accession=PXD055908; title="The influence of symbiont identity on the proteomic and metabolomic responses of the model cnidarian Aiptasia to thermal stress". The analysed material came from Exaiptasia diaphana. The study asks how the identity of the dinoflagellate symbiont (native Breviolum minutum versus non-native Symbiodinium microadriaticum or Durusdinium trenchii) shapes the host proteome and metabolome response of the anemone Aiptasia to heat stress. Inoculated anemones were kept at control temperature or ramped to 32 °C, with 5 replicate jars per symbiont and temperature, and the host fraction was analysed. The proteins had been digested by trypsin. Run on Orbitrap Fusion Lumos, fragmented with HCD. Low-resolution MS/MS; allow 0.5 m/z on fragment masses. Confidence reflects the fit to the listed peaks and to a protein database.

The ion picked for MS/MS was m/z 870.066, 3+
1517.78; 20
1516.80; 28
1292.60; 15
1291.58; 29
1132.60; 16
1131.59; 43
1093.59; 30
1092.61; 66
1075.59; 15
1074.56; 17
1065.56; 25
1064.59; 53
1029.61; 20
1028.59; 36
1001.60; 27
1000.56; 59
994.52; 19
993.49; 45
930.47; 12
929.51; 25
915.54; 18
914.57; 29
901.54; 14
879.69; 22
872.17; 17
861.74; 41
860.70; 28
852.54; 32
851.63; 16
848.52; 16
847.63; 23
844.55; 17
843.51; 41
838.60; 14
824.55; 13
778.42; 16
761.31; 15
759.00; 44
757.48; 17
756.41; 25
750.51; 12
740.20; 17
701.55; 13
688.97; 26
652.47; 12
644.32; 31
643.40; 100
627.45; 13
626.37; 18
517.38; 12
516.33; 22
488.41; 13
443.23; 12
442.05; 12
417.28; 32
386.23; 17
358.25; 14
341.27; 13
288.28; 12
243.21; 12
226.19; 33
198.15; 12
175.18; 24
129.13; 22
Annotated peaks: 175.18 y1, 386.23 b3-NH3, 417.28 y3, 626.37 y5-NH3, 643.40 y5, 644.32 y5 M+1, 701.55 y12-H2O 2+, 756.41 y6, 759.00 y13 2+, 761.31 b7-NH3, 778.42 b7, 843.51 y7, 844.55 y7 M+1, 914.57 y8, 915.54 y8 M+1, 993.49 b9, 994.52 b9 M+1, 1064.59 a10, 1074.56 y9, 1092.61 b10, 1093.59 b10 M+1, 1131.59 y10, 1132.60 y10 M+1, 1291.58 y11, 1292.60 y11 M+1, 1516.80 y13, 1517.78 y13 M+1
Top candidate: VRM[+15.9949]NFGGSQVPQC[+57.0215]GC[+57.0215]ASLPENQR (prob. 0.99)
Mods: oxidation on M3, carbamidomethylation on C13 and carbamidomethylation on C15 | Explained intensity: 52% | Cleavages seen: 12 of 22 | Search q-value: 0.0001 | Protein: CUB and zona pellucida-like domain-containing protein 1 (A0A913YRR3) | Position in protein: 216-238 | Organism: Exaiptasia diaphana | Measured neutral mass: 2607.176 Da | Order not shown by the fragments: V1-G7, S8-Q9, P11-Q12, P19-E20, N21-Q22